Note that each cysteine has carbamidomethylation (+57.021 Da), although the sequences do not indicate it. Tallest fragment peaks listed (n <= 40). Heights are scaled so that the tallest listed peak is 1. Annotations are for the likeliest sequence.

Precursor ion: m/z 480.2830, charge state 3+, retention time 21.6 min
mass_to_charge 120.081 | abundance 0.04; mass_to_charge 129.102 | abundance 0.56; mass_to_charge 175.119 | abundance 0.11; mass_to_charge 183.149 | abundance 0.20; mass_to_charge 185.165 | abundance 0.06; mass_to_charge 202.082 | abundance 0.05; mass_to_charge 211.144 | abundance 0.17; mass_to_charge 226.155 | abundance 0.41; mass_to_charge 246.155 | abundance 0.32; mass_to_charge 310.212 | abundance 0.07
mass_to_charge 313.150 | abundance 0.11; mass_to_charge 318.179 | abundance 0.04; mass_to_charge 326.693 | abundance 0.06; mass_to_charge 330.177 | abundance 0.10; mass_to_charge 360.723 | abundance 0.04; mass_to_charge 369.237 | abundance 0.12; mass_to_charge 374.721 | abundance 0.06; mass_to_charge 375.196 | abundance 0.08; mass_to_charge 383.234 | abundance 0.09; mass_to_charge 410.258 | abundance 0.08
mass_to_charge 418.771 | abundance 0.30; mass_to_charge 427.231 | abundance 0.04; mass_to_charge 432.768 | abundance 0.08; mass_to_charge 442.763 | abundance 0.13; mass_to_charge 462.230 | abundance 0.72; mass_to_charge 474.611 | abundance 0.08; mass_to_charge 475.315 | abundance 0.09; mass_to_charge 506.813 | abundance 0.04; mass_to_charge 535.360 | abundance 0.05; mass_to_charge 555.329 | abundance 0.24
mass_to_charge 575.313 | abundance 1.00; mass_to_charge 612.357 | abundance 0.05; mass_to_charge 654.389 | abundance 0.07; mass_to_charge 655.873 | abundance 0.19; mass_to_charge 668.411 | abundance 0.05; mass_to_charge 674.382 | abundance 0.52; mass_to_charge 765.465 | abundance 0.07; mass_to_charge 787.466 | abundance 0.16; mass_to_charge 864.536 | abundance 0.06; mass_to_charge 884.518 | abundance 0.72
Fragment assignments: y1 +R 175.119, y2 +A 246.155, y3 +E 375.196, y4 +S 462.230, y5 +L 575.313, y6 +V 674.382, y7 +L 787.466, y8 +P 884.518, y8(2+) 442.763, y9(2+) +K 506.813, y11(2+) +NP 612.357, y12(2+) +S 655.873, b3 +KSN 330.177, b4 +P 427.231, b5 +K 555.329, b6(2+) +P 326.693, b7 +L 765.465, b7(2+) 383.234, b8 +V 864.536, b8(2+) 432.768, b3-NH3 313.150, b6-NH3(2+) 318.179, b7-NH3(2+) 374.721, prec-NH3(3+) 474.611, int PL-CO 183.149, int SN 202.082, int PL 211.144, int PK 226.155, int PLV 310.212, int PKPLV 535.360
Rank 1: KSNPKPLVLSEAR
Chance of being right: 0.99
Also possible: nothing close
PTMs: none
Elemental formula: C63H111N19O19
Monoisotopic mass: 1437.8304 Da
Share of listed intensity explained: 81%
Backbone bonds with an ion: 12 of 12
Measured neutral mass: 1437.827 Da

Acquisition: Sample details: run type: standard. These are HCD spectra. Material: synthetic peptides.